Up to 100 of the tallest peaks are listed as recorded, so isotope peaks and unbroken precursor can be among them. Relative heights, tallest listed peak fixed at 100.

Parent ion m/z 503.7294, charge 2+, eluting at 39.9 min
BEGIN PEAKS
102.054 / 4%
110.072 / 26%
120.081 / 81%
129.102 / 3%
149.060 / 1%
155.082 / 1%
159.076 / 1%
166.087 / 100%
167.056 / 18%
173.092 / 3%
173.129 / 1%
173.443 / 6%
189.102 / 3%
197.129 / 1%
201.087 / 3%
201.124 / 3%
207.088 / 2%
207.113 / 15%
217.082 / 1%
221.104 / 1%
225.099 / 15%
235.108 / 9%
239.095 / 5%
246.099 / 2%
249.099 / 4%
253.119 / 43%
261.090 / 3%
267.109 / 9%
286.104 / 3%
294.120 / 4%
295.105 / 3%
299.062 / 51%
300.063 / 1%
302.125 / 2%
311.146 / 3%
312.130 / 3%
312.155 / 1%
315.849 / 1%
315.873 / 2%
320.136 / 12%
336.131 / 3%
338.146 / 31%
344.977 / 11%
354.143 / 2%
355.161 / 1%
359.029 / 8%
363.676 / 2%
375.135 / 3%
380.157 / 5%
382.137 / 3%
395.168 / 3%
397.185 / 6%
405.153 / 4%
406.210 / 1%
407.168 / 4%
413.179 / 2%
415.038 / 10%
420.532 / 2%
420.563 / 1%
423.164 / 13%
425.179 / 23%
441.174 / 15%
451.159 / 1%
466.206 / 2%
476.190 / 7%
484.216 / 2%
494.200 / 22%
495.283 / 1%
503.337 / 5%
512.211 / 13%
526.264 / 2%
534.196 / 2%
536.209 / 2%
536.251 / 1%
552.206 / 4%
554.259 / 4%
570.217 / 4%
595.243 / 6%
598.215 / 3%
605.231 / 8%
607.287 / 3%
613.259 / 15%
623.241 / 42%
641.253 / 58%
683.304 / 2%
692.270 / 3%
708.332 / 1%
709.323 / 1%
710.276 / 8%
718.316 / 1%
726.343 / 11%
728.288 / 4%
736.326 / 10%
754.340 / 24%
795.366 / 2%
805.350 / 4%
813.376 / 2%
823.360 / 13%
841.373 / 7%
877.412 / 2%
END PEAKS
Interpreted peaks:
* 166.087 = y1
* 253.119 = y2
* 201.087 = b2
* 338.146 = b3
* 425.179 = b4
* 512.211 = b5
* 641.253 = b6
* 754.340 = b7
* 841.373 = b8
* 235.108 = y2-H2O
* 320.136 = b3-H2O
* 407.168 = b4-H2O
* 494.200 = b5-H2O
* 623.241 = b6-H2O
* 736.326 = b7-H2O
* 823.360 = b8-H2O
* 173.092 = a2
* 397.185 = a4
* 484.216 = a5
* 613.259 = a6
* 726.343 = a7
* 813.376 = a8
* 173.129 = int LS-CO
* 201.124 = int LS
* 207.088 = int HS-H2O
* 217.082 = int SE
* 225.099 = int HS
* 249.099 = int EH-H2O
* 267.109 = int EH
* 294.120 = int HSS-H2O
* 312.130 = int HSS
* 336.131 = int EHS-H2O
* 354.143 = int EHS
* 441.174 = int EHSS
* 102.054 = E immonium
* 110.072 = H immonium
* 120.081 = F immonium
Best match: AEHSSELSF
Est. probability: 0.99
Elemental formula: C43H63N11O17
Theoretical neutral mass: 1005.4403 Da
Mass error: +3.9 ppm
Matched intensity: 69%
Bond coverage: 7 of 8
Protein: Rho GTPase-activating protein 10 (ARHGAP10, A1A4S6)
Residues: 741-749
Protein's organism: Homo sapiens

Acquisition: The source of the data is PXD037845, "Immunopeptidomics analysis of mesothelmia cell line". The biological source of the sample is Homo sapiens. Cryomilled cells lysed in IGEPAL buffer; HLA-I complexes captured with W6/32 antibody, eluted with 10% acetic acid, RP-HPLC fractionated into 48 fractions concatenated to 10; nanoLC C18 Orbitrap Fusion DDA, HCD, no enzyme. The peptides were not produced by a protease digestion step. Recorded on Orbitrap Fusion.